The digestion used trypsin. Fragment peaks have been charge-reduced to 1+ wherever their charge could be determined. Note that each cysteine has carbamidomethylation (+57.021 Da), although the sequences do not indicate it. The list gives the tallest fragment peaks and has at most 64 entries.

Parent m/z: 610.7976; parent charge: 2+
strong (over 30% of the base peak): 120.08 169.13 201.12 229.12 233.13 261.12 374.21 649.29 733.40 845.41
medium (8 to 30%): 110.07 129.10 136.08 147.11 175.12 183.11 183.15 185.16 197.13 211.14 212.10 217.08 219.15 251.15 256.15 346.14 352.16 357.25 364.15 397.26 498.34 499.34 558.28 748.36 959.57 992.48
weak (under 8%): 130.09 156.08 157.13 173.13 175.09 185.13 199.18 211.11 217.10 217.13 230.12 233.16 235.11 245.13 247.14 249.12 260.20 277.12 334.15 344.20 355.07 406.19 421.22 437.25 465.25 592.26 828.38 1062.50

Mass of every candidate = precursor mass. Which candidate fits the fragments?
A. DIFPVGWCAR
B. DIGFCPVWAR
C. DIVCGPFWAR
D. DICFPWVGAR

A

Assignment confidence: 0.99
Identified fragments: 120.08 immonium F | 845.41 y(7) | 201.12 a(2) | 649.29 y(5) | 169.13 internal PV-CO | 229.12 b(2) | 748.36 y(6) | 175.12 y(1) | 197.13 internal PV | 992.48 y(8) | 217.13 internal FP-CO | 245.13 internal FP | 406.19 y(3) | 211.11 b(2)-H2O | 344.20 internal FPV | 592.26 y(4) | 828.38 y(7)-NH3